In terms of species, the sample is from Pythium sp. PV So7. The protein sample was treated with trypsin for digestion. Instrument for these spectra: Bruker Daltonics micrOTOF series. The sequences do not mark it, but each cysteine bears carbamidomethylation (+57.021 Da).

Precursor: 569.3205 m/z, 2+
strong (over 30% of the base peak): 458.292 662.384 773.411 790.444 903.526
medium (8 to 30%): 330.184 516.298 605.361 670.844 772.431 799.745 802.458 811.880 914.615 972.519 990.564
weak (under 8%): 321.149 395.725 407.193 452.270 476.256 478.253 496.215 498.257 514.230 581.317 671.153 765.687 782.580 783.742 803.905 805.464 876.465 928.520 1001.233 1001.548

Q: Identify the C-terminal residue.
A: K = lysine.

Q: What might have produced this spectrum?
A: FSIQGFPTLK, probability 0.99

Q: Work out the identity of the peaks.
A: 330.184: b3-H2O | 395.725: y7++ | 452.270: y8++ | 458.292: y4 | 476.256: b4 | 605.361: y5 | 662.384: y6 | 772.431: y7-H2O | 773.411: y7-NH3 | 790.444: y7 | 903.526: y8 | 990.564: y9

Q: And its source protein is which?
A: Protein disulfide-isomerase (Poli38472_013473, A0A8K1C7E5, Pythium oligandrum), residues 99 to 108; it is shared, with other genes numbering 1.

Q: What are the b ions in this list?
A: b4.